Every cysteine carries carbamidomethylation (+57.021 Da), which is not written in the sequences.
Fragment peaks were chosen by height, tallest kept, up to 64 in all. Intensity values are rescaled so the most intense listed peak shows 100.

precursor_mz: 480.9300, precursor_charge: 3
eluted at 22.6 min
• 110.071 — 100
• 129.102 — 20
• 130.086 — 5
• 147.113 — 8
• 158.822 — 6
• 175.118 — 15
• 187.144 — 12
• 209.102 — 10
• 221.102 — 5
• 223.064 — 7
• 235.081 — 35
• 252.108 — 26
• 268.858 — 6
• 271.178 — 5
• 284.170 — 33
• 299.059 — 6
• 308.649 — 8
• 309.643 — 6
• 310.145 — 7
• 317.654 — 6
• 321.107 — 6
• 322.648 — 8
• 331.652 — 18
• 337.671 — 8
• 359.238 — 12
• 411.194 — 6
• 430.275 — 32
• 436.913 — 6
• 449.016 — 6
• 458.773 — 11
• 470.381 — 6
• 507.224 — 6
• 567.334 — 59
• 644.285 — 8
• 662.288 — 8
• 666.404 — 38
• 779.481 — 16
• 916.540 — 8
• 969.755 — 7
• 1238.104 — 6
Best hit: NHTATHLVHAALR - 99%
Mods: none
Precursor mass error: -4.4 ppm
Matched intensity: 75%
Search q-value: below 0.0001
Protein match: Alanine--tRNA ligase (alaS, A0A0K2GD80)
Residues the ladder does not order: N1-H2, T3-T5, A11-L12
What each peak is: {"110.071": "H immonium", "175.118": "y1", "209.102": "internal HA", "235.081": "b2-NH3", "252.108": "b2", "271.178": "y2-NH3", "284.170": "y5 2+", "322.648": "b6-H2O 2+", "331.652": "b6 2+", "359.238": "y3", "411.194": "internal HTAT", "430.275": "y4", "458.773": "y8 2+", "507.224": "b5-H2O", "567.334": "y5", "644.285": "b6-H2O", "662.288": "b6", "666.404": "y6", "779.481": "y7", "916.540": "y8"}

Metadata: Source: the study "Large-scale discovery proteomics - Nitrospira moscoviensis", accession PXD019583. Source species: Nitrospira moscoviensis. Sample details: run type: fraction series; strain: M-1; genome: NZ_CP011801.1; material: cells; medium: NOB mineral salts medium with nitrite; setting: membrane bioreactor, steady state; extract: soluble protein fraction, high pH reversed-phase fractionated; fraction: high pH fraction 6. Protein cleavage by trypsin. Acquisition was done on Q Exactive.